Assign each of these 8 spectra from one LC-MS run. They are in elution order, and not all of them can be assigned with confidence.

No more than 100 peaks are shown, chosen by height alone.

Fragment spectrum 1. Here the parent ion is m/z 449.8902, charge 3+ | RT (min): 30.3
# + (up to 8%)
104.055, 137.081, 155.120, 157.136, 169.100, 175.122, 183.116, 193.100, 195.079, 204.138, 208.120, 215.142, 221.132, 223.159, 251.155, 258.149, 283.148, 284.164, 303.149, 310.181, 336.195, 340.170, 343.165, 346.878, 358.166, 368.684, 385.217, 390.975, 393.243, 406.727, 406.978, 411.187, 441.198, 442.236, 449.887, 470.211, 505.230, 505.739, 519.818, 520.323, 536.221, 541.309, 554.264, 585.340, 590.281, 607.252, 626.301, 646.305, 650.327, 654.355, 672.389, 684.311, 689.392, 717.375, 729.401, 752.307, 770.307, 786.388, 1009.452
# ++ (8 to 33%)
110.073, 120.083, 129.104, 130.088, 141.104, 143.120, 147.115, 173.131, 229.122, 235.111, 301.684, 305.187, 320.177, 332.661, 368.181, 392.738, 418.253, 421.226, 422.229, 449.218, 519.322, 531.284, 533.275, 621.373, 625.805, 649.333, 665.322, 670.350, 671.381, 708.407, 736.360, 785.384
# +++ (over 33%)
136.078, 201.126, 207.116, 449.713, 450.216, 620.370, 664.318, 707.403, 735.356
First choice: PAGITSHDC[+57.0215]VYK (0.98)
What each peak is:
| m/z | ion |
|---|---|
| 110.073 | H immonium |
| 129.104 | y1-H2O |
| 130.088 | y1-NH3 |
| 136.078 | Y immonium |
| 137.081 | Y immonium isotope |
| 141.104 | a2 |
| 147.115 | y1 |
| 169.100 | b2 |
| 310.181 | y2 |
| 411.187 | y6^2 |
| 449.887 | prec^3 |
| 470.211 | b9^2 |
| 505.230 | y8^2 |
| 590.281 | y10^2 |
| 625.805 | y11^2 |
| 626.301 | y11^2 isotope |
| 684.311 | y5 |
| 1009.452 | y8 |

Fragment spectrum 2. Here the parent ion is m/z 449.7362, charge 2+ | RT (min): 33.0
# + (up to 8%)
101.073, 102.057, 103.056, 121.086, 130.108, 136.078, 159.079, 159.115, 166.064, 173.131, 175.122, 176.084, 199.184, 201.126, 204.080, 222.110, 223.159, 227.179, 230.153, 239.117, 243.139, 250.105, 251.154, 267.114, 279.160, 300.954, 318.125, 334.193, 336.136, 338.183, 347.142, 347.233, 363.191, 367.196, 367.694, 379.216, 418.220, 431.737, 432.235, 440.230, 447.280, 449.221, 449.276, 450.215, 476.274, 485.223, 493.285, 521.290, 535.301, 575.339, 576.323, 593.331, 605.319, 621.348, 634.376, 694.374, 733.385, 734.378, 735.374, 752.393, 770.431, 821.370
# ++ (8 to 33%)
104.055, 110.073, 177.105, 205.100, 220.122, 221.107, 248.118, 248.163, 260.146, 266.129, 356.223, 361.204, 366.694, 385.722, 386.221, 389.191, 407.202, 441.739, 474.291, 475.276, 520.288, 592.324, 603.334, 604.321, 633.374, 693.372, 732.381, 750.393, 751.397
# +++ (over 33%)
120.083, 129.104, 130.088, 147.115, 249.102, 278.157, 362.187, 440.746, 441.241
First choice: FGTGGMVTK with an M+1 precursor (0.99)
What each peak is:
| m/z | ion |
|---|---|
| 104.055 | M immonium |
| 120.083 | F immonium |
| 121.086 | F immonium isotope |
| 129.104 | y1-H2O |
| 130.088 | y1-NH3 |
| 130.108 | y1-H2O isotope |
| 147.115 | y1 |
| 177.105 | a2 |
| 205.100 | b2 |
| 230.153 | y2-H2O |
| 248.163 | y2 |
| 278.157 | a3 |
| 279.160 | a3 isotope |
| 338.183 | y7-H2O^2 |
| 347.142 | int. TGGM |
| 347.233 | y3 |
| 366.694 | y8-H2O^2 |
| 367.196 | y8-H2O^2 isotope |
| 389.191 | int. GMVT |
| 440.230 | prec-H2O^2 |
| 535.301 | y5 |
| 592.324 | y6 |
| 593.331 | y6 isotope |
| 693.372 | y7 |
| 694.374 | y7 isotope |
| 732.381 | y8-H2O |
| 733.385 | y8-H2O isotope |
| 750.393 | y8 |
| 751.397 | y8 isotope |

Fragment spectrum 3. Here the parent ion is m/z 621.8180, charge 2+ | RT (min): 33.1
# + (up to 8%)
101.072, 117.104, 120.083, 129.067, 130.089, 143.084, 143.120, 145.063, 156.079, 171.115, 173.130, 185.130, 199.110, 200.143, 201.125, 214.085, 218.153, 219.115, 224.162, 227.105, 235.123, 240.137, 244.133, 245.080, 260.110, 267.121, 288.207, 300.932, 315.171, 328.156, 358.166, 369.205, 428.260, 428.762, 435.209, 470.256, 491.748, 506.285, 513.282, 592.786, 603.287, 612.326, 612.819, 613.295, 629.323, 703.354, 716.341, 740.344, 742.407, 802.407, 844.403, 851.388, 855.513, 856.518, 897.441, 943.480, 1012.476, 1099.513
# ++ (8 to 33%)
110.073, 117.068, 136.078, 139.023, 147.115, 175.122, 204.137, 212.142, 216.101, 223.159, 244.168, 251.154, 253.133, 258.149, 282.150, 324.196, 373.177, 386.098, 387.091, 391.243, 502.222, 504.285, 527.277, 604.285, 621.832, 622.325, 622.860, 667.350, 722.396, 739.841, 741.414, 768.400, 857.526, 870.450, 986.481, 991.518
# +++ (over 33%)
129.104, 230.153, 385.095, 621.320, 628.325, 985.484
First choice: [+57.0215]-SLDEITGTGHR (0.85) / something unlisted (0.15)
What each peak is:
| m/z | ion |
|---|---|
| 110.073 | H immonium |
| 117.068 | a1 |
| 145.063 | b1 |
| 175.122 | y1 |
| 216.101 | int. GTG |
| 230.153 | a2 |
| 240.137 | b2-H2O |
| 258.149 | b2 |
| 358.166 | int. LDE |
| 369.205 | y3 |
| 373.177 | b3 |
| 470.256 | y4 |
| 502.222 | b4 |
| 527.277 | y5 |
| 628.325 | y6 |
| 629.323 | y6 isotope |
| 741.414 | y7 |
| 870.450 | y8 |
| 985.484 | y9 |
| 986.481 | y9 isotope |

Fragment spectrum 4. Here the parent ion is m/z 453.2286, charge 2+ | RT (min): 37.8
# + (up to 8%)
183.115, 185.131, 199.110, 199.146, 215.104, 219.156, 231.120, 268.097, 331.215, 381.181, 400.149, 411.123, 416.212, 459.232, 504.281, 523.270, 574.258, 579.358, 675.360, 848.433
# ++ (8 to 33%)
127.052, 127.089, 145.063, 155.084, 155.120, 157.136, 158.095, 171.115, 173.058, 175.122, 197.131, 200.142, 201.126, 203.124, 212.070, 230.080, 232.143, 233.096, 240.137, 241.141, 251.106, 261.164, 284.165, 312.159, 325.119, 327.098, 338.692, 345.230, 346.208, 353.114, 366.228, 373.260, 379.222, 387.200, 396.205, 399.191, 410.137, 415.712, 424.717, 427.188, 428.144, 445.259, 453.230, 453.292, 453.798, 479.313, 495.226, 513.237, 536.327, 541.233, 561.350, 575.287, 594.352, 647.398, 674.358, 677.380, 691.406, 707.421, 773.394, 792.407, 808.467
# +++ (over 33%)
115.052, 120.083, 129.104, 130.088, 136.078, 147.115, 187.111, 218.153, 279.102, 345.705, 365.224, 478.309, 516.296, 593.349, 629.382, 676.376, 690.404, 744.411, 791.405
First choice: GGDD[-18.0106]TLFAK (0.75) / GGDDT[-18.0106]LFAK (0.10) / something unlisted (0.15)
The doubt is over which residue is modified.
What each peak is (best match):
| m/z | ion |
|---|---|
| 115.052 | b2 |
| 120.083 | F immonium |
| 129.104 | y1-H2O |
| 130.088 | y1-NH3 |
| 147.115 | y1 |
| 200.142 | y2-H2O |
| 201.126 | y2-NH3 |
| 212.070 | b3-H2O |
| 218.153 | y2 |
| 219.156 | y2 isotope |
| 230.080 | b3 |
| 312.159 | int. D[-18.0106]TL |
| 327.098 | b4 |
| 338.692 | y6^2 |
| 365.224 | y3 |
| 366.228 | y3 isotope |
| 387.200 | y7-H2O^2 |
| 396.205 | y7^2 |
| 400.149 | a5 |
| 410.137 | b5-H2O |
| 415.712 | y8-H2O^2 |
| 416.212 | y8-H2O^2 isotope |
| 424.717 | y8^2 |
| 427.188 | int. DD[-18.0106]TL |
| 428.144 | b5 |
| 453.230 | prec^2 |
| 459.232 | int. D[-18.0106]TLF |
| 478.309 | y4 |
| 479.313 | y4 isotope |
| 513.237 | a6 |
| 541.233 | b6 |
| 561.350 | y5-H2O |
| 579.358 | y5 |
| 676.376 | y6 |
| 677.380 | y6 isotope |
| 773.394 | y7-H2O |
| 791.405 | y7 |
| 792.407 | y7 isotope |
| 848.433 | y8 |

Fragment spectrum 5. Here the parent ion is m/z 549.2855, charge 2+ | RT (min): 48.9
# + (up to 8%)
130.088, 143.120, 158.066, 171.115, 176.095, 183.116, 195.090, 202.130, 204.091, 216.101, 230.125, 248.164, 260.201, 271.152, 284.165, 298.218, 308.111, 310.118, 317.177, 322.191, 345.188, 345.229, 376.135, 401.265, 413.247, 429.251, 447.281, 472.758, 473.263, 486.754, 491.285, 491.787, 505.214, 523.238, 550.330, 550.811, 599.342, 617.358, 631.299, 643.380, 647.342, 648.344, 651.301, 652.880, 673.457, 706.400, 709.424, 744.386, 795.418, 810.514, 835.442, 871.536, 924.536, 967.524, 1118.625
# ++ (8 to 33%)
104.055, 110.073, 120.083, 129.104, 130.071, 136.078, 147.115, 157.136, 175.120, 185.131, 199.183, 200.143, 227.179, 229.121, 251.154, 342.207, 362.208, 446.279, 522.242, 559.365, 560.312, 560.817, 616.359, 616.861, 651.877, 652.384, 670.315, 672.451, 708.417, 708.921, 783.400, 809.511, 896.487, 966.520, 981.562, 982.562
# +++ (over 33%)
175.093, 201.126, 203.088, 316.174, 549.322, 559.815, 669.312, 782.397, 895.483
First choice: MALIFC[+57.0215]NTK (0.99)
What each peak is:
| m/z | ion |
|---|---|
| 104.055 | M immonium |
| 120.083 | F immonium |
| 129.104 | y1-H2O |
| 130.088 | y1-NH3 |
| 147.115 | y1 |
| 157.136 | int. AL-CO |
| 175.093 | a2 |
| 176.095 | a2 isotope |
| 185.131 | int. AL |
| 199.183 | int. LI-CO |
| 203.088 | b2 |
| 204.091 | b2 isotope |
| 216.101 | int. NT |
| 227.179 | int. LI |
| 248.164 | y2 |
| 298.218 | int. ALI |
| 308.111 | int. FC[+57.0215] |
| 316.174 | b3 |
| 317.177 | b3 isotope |
| 362.208 | y3 |
| 376.135 | int. C[+57.0215]NT |
| 505.214 | y4-NH3 |
| 522.242 | y4 |
| 651.301 | y5-H2O |
| 669.312 | y5 |
| 670.315 | y5 isotope |
| 782.397 | y6 |
| 783.400 | y6 isotope |
| 895.483 | y7 |
| 896.487 | y7 isotope |
| 966.520 | y8 |
| 967.524 | y8 isotope |

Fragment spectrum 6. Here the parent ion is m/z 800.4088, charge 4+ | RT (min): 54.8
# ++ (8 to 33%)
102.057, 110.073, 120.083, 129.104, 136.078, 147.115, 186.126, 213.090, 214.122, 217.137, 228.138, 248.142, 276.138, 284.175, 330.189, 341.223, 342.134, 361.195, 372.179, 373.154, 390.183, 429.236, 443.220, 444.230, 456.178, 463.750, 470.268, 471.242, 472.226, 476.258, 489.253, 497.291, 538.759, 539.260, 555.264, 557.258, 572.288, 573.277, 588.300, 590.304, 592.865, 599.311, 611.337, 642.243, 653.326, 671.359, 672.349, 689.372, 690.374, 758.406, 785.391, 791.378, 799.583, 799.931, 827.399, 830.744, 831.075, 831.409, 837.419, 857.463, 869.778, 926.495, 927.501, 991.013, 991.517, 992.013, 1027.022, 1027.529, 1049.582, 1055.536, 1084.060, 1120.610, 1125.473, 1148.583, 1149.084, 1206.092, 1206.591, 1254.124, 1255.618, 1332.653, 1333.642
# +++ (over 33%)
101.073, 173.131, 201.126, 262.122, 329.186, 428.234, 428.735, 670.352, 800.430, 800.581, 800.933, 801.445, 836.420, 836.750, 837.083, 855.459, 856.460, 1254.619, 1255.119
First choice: TVQFNVPDENADLLAHVNYEAPFNGGVHK with an M+3 precursor (0.98)
What each peak is:
| m/z | ion |
|---|---|
| 101.073 | Q immonium |
| 102.057 | E immonium |
| 110.073 | H immonium |
| 120.083 | F immonium |
| 129.104 | y1-H2O |
| 136.078 | Y immonium |
| 147.115 | y1 |
| 173.131 | a2 |
| 201.126 | b2 |
| 214.122 | int. GGV |
| 284.175 | y2 |
| 329.186 | b3 |
| 330.189 | b3 isotope |
| 342.134 | int. PDE |
| 361.195 | int. FNV |
| 390.183 | int. QFN |
| 428.234 | y8^2 |
| 428.735 | y8^2 isotope |
| 429.236 | y8^2 2nd isotope |
| 456.178 | int. PDEN |
| 463.750 | y9^2 |
| 476.258 | b4 |
| 489.253 | int. VQFN |
| 497.291 | y5 |
| 572.288 | b5-H2O |
| 573.277 | b5-NH3 |
| 590.304 | b5 |
| 611.337 | y6 |
| 642.243 | int. PDENAD |
| 672.349 | b6-NH3 |
| 689.372 | b6 |
| 690.374 | b6 isotope |
| 758.406 | y7 |
| 836.420 | y23^3 |
| 836.750 | y23^3 isotope |
| 837.083 | y23^3 2nd isotope |
| 837.419 | y23^3 3rd isotope |
| 855.459 | y8 |
| 856.460 | y8 isotope |
| 857.463 | y8 2nd isotope |
| 926.495 | y9 |
| 927.501 | y9 isotope |
| 991.013 | y18^2 |
| 991.517 | y18^2 isotope |
| 992.013 | y18^2 2nd isotope |
| 1055.536 | y10 |
| 1254.124 | y23^2 |
| 1254.619 | y23^2 isotope |
| 1255.119 | y23^2 2nd isotope |
| 1255.618 | y23^2 3rd isotope |
| 1332.653 | y12 |

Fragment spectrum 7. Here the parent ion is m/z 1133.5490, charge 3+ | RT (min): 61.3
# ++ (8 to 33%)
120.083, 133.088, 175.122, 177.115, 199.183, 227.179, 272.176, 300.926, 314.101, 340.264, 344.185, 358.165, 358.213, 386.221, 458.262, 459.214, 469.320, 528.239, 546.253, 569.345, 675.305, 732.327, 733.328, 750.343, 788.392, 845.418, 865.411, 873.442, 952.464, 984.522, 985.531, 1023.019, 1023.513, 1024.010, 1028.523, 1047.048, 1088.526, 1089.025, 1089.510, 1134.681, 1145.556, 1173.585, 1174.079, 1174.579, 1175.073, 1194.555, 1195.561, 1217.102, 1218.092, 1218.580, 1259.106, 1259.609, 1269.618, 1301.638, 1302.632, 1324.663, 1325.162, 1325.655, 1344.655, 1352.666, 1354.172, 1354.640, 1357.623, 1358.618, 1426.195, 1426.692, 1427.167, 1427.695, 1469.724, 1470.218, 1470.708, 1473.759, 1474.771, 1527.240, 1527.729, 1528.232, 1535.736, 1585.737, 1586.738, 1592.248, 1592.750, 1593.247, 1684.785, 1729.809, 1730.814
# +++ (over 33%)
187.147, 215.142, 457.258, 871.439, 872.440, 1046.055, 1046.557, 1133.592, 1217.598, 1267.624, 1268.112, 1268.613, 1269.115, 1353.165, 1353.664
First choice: TLDDSFGITSGLM[+15.9949]TTIH[+57.0215]AYTGDQNTLDAPNR (0.40) / something unlisted (0.60)
What each peak is:
| m/z | ion |
|---|---|
| 120.083 | F immonium |
| 175.122 | y1 |
| 187.147 | a2 |
| 215.142 | b2 |
| 386.221 | y3 |
| 457.258 | y4 |
| 458.262 | y4 isotope |
| 865.411 | y15^2 |
| 1023.019 | y18^2 |
| 1023.513 | y18^2 isotope |
| 1024.010 | y18^2 2nd isotope |
| 1028.523 | y9 |
| 1301.638 | y12 |
| 1302.632 | y12 isotope |
| 1354.640 | b13 |
| 1357.623 | b25^2 |
| 1535.736 | y14 |
| 1729.809 | y15 |
| 1730.814 | y15 isotope |

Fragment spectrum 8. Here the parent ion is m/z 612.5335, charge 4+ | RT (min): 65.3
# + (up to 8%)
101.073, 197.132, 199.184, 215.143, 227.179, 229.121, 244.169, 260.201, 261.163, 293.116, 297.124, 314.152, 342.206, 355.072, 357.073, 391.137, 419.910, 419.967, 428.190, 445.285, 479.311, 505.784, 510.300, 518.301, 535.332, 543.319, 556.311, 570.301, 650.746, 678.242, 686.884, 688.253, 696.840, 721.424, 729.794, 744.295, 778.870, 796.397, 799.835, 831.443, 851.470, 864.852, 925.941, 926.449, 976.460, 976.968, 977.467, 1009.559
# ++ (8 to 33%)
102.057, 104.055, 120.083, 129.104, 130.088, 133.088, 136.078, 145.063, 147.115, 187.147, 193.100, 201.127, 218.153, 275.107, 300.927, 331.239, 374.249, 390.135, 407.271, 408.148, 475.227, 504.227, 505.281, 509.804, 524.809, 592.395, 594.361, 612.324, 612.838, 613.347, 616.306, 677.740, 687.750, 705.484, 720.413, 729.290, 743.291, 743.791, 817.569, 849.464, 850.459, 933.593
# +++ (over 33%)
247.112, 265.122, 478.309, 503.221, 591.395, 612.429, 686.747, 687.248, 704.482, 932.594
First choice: SGMGYTGSDSIYDLIENAQFIK with a calcium ion in place of two protons (+37.947 Da); the site is not settled (0.40) / something unlisted (0.60)
What each peak is:
| m/z | ion |
|---|---|
| 101.073 | Q immonium |
| 102.057 | E immonium |
| 104.055 | M immonium |
| 120.083 | F immonium |
| 129.104 | y1-H2O |
| 130.088 | y1-NH3 |
| 136.078 | Y immonium |
| 145.063 | b2 |
| 147.115 | y1 |
| 260.201 | y2 |
| 407.271 | y3 |
| 518.301 | y4-NH3 |
| 535.332 | y4 |
| 720.413 | y6 |
| 796.397 | y13^2 |
| 831.443 | y7-H2O |
| 849.464 | y7 |
| 925.941 | y16^2 |
| 926.449 | y16^2 isotope |
| 976.460 | y17^2 |
| 976.968 | y17^2 isotope |
| 977.467 | y17^2 2nd isotope |

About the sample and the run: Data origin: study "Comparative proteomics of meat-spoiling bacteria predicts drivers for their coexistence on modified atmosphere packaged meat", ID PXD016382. Recorded for this sample: material: bacterial cells; medium: meat simulation medium; time: exponential growth phase. Proteolytic enzyme: trypsin. Note that the data were acquired on Q Exactive HF-X with HCD fragmentation.